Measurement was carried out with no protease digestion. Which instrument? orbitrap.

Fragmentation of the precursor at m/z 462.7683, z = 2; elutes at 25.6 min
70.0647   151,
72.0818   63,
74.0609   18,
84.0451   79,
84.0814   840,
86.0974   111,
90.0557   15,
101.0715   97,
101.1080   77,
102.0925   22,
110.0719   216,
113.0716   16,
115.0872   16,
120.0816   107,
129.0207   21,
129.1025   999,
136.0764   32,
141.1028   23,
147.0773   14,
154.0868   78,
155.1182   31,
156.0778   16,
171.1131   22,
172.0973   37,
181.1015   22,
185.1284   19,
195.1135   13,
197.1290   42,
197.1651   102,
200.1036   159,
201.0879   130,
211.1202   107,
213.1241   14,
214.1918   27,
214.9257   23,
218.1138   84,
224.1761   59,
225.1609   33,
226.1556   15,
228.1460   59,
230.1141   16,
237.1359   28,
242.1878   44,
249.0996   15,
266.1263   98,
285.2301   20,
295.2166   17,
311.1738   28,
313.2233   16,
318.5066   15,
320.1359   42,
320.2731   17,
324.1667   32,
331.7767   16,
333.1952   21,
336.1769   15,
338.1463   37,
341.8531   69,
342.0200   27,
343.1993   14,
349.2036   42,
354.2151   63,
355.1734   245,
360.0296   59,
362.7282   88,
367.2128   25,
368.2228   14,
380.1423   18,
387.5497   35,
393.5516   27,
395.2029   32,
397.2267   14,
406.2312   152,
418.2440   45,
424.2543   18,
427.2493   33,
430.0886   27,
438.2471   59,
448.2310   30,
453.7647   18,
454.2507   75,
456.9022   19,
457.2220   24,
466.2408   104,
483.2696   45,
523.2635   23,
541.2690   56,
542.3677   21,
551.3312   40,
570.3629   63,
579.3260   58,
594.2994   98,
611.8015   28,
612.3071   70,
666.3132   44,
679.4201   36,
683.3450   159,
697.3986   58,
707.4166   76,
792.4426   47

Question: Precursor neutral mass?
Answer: With 1.00728 as the proton mass, (m/z − 1.00728) × 2 = 923.522 Da.

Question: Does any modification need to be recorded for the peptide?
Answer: Negative.

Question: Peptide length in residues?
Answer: It contains 9 residues.

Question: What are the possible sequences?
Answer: KLAASVHQA
Assignment confidence: 99%
Could also be: none found

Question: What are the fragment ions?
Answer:
  72.0818 imm. V
  84.0451 imm. Q-NH3
  84.0814 imm. K-NH3
  86.0974 imm. L/I
  90.0557 y1
  101.0715 imm. Q
  101.1080 a1
  110.0719 imm. H
  200.1036 y2-H2O
  201.0879 y2-NH3
  214.1918 a2
  218.1138 y2
  224.1761 b2-H2O
  225.1609 b2-NH3
  230.1141 AAS internal
  242.1878 b2
  285.2301 a3
  295.2166 b3-H2O
  313.2233 b3
  324.1667 SVH internal
  338.1463 y3-NH3
  343.1993 LAAS internal
  354.2151 b7 2+
  355.1734 y3
  395.2029 ASVH internal
  418.2440 b8 2+
  453.7647 precursor-H2O 2+
  454.2507 precursor-NH3 2+
  523.2635 y5-H2O
  541.2690 y5
  542.3677 a6
  570.3629 b6
  594.2994 y6-H2O
  612.3071 y6
  666.3132 y7-NH3
  683.3450 y7
  707.4166 b7